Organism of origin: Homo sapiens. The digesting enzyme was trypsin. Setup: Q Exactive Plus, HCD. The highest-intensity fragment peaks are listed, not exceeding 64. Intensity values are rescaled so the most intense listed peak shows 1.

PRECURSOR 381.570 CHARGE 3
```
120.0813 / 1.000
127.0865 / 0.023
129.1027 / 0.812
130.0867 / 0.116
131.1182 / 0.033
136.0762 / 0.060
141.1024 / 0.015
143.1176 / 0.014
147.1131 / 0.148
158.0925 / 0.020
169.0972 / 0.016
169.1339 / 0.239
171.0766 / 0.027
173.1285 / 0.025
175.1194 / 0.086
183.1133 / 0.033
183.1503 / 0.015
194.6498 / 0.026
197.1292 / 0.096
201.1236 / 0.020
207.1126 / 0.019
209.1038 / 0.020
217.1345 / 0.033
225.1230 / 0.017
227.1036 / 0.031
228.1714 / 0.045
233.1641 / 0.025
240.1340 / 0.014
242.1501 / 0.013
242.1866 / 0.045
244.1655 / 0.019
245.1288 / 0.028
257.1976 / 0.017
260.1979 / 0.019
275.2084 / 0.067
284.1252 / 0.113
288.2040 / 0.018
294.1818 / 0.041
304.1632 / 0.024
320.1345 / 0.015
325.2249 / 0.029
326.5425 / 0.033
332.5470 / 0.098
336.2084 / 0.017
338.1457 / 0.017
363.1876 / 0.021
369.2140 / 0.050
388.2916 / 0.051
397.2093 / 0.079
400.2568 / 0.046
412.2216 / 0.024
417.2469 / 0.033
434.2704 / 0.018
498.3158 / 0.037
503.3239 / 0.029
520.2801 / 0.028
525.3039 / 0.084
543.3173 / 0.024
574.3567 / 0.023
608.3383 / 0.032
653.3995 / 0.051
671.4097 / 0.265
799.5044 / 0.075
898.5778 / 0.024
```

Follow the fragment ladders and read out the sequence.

A neutral mass of 1141.688 Da follows from the precursor at m/z 381.570 with charge 3+.

The y ladder begins at 19.018 (water plus a proton) and is read from the C-terminus:
y1 147.1131: +128.0953 = K
y2 275.2084: +128.0953 = K
y3 388.2916: +113.0832 = L/I
y4 503.3239: +115.0323 = D
y5 574.3567: +71.0328 = A
y6 671.4097: +97.0530 = P
y7 799.5044: +128.0947 = K
y8 898.5778: +99.0734 = V
Delta (MH+ - last y): 244.12 = a mass that would fit F + P, or L/I + M

What the steps support is {244.12}VKPADLKK; they leave the rest open. Leu and Ile weigh the same, so both are written L.

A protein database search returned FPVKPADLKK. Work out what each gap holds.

FP weighs 244.121, for the gap of 244.12.
Total: 1141.686 Da calculated, 1141.688 Da from the precursor.

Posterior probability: 99%
Fragment assignments: immonium F at 120.0813 | y1-H2O at 129.1027 | y1-NH3 at 130.0867 | internal PA-CO at 141.1024 | y1 at 147.1131 | internal PA at 169.0972 | internal PV-CO at 169.1339 | y3^2 at 194.6498 | internal PV at 197.1292 | a2 at 217.1345 | internal VK at 228.1714 | internal LK at 242.1866 | b2 at 245.1288 | y2-H2O at 257.1976 | y2 at 275.2084 | internal PAD at 284.1252 | internal PVK at 325.2249 | y9^3 at 332.5470 | y6^2 at 336.2084 | y3 at 388.2916 | internal PADL at 397.2093 | y7^2 at 400.2568 | internal KPAD at 412.2216 | y9^2 at 498.3158 | y4 at 503.3239 | internal PADLK at 525.3039 | y5 at 574.3567 | internal PVKPAD at 608.3383 | y6-H2O at 653.3995 | y6 at 671.4097 | y7 at 799.5044 | y8 at 898.5778